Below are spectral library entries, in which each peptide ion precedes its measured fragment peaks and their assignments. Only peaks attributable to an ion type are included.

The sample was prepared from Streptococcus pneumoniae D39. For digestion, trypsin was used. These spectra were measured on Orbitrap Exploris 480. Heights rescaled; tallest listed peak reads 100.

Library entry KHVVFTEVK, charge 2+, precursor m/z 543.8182
120.081 60 imm(F)
129.102 81 y1-H2O
130.087 27 y1-NH3
147.113 57 y1
246.182 42 y2
249.132 11 b2-NH3
266.162 27 b2
365.228 11 b3
464.302 12 b4
476.273 18 y4
477.236 13 internal-VFTE
479.769 97 y8²⁺
623.341 42 y5
712.416 8 b6
722.408 76 y6
821.477 100 y7
841.456 27 b7
940.535 12 b8
958.539 38 y8
ID confidence: firm, 99%

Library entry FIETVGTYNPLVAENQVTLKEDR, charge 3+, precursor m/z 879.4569
183.149 6 internal-PL-CO
211.144 10 internal-PL
213.087 12 internal-ET-H2O
231.098 5 internal-ET
233.165 100 a2
243.135 4 internal-IE
261.160 45 b2
278.113 10 internal-YN
290.146 8 y2
310.213 6 internal-PLV
325.188 5 internal-NPL
390.204 15 b3
419.185 10 y3
436.183 5 internal-GTYN
473.239 25 b4-H2O
491.250 13 b4
547.283 16 y4
572.308 10 b5-H2O
651.835 5 y11²⁺
660.371 7 y5
701.365 7 y12²⁺
761.417 21 y6
797.934 5 y14-NH3²⁺
806.439 44 y14²⁺
860.482 11 y7
863.462 15 y15²⁺
944.991 8 y16²⁺
988.541 9 y8
995.521 5 y17²⁺
1015.035 4 y18-H2O²⁺
1015.520 7 y18-NH3²⁺
1024.031 28 y18²⁺
1073.571 8 y19²⁺
1102.587 22 y9
1124.097 6 y20²⁺
1179.594 4 y21-H2O²⁺
1188.613 8 y21²⁺
1231.624 27 y10
1285.648 9 y11-NH3
1302.665 89 y11
1401.736 35 y12
1514.819 9 y13
1594.863 4 y14-NH3
1611.874 48 y14
1725.922 11 y15
ID confidence: firm, 99%

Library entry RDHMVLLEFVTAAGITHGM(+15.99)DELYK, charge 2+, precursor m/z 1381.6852
272.136 13 b2
381.201 4 a3
552.303 10 y4
639.298 6 b5
752.387 4 b6
807.391 9 y7-CH4SO
865.468 8 b7
871.389 5 y7
946.494 4 b17²⁺
994.513 11 b8
1045.503 8 y9-CH4SO
1106.042 8 b20²⁺
1109.505 5 y9
1141.580 5 b9
1170.550 9 b21²⁺
1227.096 9 b22²⁺
1240.661 9 b10
1286.640 8 y12-CH4SO
1308.637 6 b23²⁺
1349.695 100 prec-CH4SO²⁺
1372.694 13 prec-H2O²⁺
1373.181 24 prec-NH3²⁺
1412.760 5 b12
1483.778 6 b13
1540.779 4 b14
1653.891 8 b15
1754.929 8 b16
1891.993 8 b17
ID confidence: firm, 99%